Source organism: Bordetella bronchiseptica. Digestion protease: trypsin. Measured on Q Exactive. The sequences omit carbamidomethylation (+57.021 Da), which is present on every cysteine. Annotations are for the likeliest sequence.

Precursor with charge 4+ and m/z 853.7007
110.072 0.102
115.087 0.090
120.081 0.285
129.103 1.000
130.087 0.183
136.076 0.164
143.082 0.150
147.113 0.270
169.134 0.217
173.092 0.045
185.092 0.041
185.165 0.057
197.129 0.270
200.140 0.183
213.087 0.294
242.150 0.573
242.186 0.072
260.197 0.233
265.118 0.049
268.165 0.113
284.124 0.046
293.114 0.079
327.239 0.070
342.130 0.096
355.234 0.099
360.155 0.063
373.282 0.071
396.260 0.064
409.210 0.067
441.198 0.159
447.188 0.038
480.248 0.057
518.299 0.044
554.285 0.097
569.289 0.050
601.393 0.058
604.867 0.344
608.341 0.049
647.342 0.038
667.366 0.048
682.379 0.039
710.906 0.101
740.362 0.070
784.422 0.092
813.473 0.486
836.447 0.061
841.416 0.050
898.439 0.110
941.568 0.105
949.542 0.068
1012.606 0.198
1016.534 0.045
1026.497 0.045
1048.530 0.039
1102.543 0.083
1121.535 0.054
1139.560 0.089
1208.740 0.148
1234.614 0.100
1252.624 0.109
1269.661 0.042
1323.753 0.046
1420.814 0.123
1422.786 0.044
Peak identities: 147.113 is y1, 260.197 is y2, 373.282 is y3, 601.393 is y5, 813.473 is y7, 941.568 is y8, 1012.606 is y9, 604.867 is y11²⁺, 1323.753 is y12, 1420.814 is y13, 710.906 is y13²⁺, 1016.534 is y18²⁺, 143.082 is b2, 242.150 is b3, 355.234 is b4, 518.299 is b5, 647.342 is b6, 841.416 is b8, 898.439 is b9, 1252.624 is b13, 1102.543 is b21²⁺, 129.103 is y1-H2O, 130.087 is y1-NH3, 242.186 is y2-H2O, 1121.535 is b12-H2O, 1234.614 is b13-H2O, 115.087 is a2, 327.239 is a4, 169.134 is int. PV-CO, 173.092 is int. TA, 185.092 is int. PD-CO, 197.129 is int. PV, 200.140 is int. AK, 213.087 is int. PD, 265.118 is int. YE-CO, 268.165 is int. PVA, 293.114 is int. YE, 342.130 is int. PDE, 360.155 is int. FPD, 396.260 is int. PVAK, 409.210 is int. PDPV, 441.198 is int. PDEV, 480.248 is int. PDPVA, 554.285 is int. PDEVI, 608.341 is int. PDPVAK, 667.366 is int. PDEVIL, 110.072 is immonium H, 120.081 is immonium F, 136.076 is immonium Y
Interpretation: AAVIYEHGGPGSIKYETAFPDPVAKPDEVILK
Posterior probability: 99%
Could also be: none
Mods: none | Theoretical neutral mass: 3410.7762 Da | Error: -0.7 ppm | Share of listed intensity explained: 89% | Organism: Bordetella bronchiseptica | Residues whose order the peaks leave open: H7-G8, P10-I13, Y15-F19, P22-V23, P26-D27, E28-V29